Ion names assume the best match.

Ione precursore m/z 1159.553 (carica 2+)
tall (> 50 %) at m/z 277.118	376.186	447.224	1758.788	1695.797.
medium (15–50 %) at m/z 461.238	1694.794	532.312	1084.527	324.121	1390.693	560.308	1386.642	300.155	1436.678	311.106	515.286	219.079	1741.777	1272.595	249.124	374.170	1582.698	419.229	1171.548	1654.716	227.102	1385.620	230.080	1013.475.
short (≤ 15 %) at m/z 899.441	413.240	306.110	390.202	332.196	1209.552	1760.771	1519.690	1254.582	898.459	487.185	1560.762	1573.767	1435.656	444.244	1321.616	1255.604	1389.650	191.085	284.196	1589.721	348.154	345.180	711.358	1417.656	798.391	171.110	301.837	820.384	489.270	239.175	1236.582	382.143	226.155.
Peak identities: 324.121 -> y3 +M(ox)AS, 487.185 -> y4 +Y, 1385.620 -> y13, 1758.788 -> y16 +PEF, 277.118 -> b2 +FE, 376.186 -> b3 +V, 447.224 -> b4 +A, 560.308 -> b5 +L, 306.110 -> y3-18, 1694.794 -> y16-64, 249.124 -> a2, 419.229 -> a4, 532.312 -> a5, 284.196 -> int. VAL, 300.155 -> int. EVA, 374.170 -> int. PEF, 382.143 -> int. YM(ox)A, 413.240 -> int. EVAL, 1695.797 -> y16-64 M+1
Ranking:
  FEVALPEFPKEGIDASTYM(ox)AS 0.90
Modified residues: oxidation on M19; Monoisotopic mass: 2317.0824 Da; Explained intensity: 52%; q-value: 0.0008; Measured neutral mass: 2317.091 Da; Stretches of unproven order: F1-E2, P6-F8, P9-T17, M19-S21

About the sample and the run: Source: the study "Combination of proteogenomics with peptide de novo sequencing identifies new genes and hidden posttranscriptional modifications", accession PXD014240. Species of origin: Sordaria macrospora. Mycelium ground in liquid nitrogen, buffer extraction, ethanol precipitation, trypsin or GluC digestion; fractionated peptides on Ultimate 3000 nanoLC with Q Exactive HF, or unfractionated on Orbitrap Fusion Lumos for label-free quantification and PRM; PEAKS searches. The digesting enzyme was trypsin.